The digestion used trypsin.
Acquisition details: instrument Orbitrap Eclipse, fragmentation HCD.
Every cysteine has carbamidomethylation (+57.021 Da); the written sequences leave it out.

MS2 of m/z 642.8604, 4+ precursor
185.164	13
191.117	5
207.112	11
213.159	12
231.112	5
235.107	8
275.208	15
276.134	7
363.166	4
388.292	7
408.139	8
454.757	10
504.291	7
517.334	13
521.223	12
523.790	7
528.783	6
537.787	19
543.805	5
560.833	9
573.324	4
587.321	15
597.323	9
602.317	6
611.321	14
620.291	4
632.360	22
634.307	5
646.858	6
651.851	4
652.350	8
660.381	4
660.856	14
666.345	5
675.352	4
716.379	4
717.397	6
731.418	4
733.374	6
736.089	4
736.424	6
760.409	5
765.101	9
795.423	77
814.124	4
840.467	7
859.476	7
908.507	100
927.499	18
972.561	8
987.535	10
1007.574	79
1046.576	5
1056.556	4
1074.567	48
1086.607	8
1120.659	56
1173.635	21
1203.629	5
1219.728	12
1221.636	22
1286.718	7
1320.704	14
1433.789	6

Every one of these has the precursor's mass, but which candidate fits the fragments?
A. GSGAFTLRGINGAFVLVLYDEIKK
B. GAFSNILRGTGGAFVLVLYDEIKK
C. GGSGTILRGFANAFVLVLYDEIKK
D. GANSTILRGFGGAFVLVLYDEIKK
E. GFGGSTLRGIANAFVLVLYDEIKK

Option B. Ion matches (b and y): 16 for A, 22 for B, 13 for C, 16 for D and 13 for E.

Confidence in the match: 99%
Assigned peaks:
  908.507 y7+
  1007.574 y8+
  795.423 y6+
  1120.659 y9+
  1074.567 b11+
  632.360 y5+
  537.787 b11++
  275.208 y2+
  185.164 int(VL-CO)
  517.334 y4+
  213.159 int(VL)
  521.223 int(LYDE)
  1219.728 y10+
  207.112 int(FS-CO)
  454.757 y7++
  560.833 y9++
  765.101 y21+++
  408.139 int(YDE)
  235.107 int(FS)
  388.292 y3+
  276.134 b3+
  859.476 b8+
  504.291 y8++
  736.424 y20+++ isotope
  528.783 b11-H2O++
  666.345 b14-H2O++
  1046.576 a11+
  814.124 y22+++
  363.166 b4+
  736.089 y20+++
  675.352 b14++
  660.381 y18+++
  1056.556 b11-H2O+